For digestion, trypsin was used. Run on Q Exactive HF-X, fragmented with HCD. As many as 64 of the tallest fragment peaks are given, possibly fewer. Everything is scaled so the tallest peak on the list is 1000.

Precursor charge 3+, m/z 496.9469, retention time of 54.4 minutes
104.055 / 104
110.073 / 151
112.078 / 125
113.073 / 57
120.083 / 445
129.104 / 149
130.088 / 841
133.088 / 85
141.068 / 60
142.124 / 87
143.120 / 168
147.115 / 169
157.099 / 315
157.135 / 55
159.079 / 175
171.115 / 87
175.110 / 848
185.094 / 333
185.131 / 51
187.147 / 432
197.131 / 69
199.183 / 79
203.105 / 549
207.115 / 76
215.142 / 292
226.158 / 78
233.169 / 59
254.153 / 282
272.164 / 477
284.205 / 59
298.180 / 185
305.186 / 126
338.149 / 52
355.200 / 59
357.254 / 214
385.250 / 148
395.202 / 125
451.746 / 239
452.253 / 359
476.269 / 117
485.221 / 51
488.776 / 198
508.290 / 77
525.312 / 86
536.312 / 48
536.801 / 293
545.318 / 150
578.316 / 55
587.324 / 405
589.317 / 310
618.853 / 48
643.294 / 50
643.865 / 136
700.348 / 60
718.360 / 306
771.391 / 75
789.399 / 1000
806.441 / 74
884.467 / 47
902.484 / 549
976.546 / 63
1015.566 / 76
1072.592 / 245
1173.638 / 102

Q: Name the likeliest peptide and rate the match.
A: TTLTGLIAEHFGTK - 0.99

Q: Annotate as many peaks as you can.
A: 110.073: Imm-H | 120.083: Imm-F | 129.104: y1-18 | 130.088: y1-17 | 141.068: TG-18 internal | 143.120: GL-28 internal | 147.115: y1 | 157.135: IA-28 internal | 159.079: TG internal | 171.115: GL internal | 175.110: a2 | 185.094: b2-18 | 185.131: IA internal | 187.147: TL-28 internal | 197.131: TL-18 internal | 203.105: b2 | 215.142: TL internal | 254.153: LTG-18 internal | 272.164: LTG internal | 298.180: b3-18 | 305.186: y3 | 338.149: AEH internal | 385.250: LTGL internal | 395.202: y7(2+) | 451.746: y8(2+) | 452.253: y4 | 485.221: AEHF internal | 508.290: y9(2+) | 536.801: y10(2+) | 578.316: y11-18(2+) | 587.324: y11(2+) | 589.317: y5 | 643.865: y12(2+) | 700.348: y6-18 | 718.360: y6 | 771.391: y7-18 | 789.399: y7 | 884.467: y8-18 | 902.484: y8 | 1015.566: y9 | 1072.592: y10 | 1173.638: y11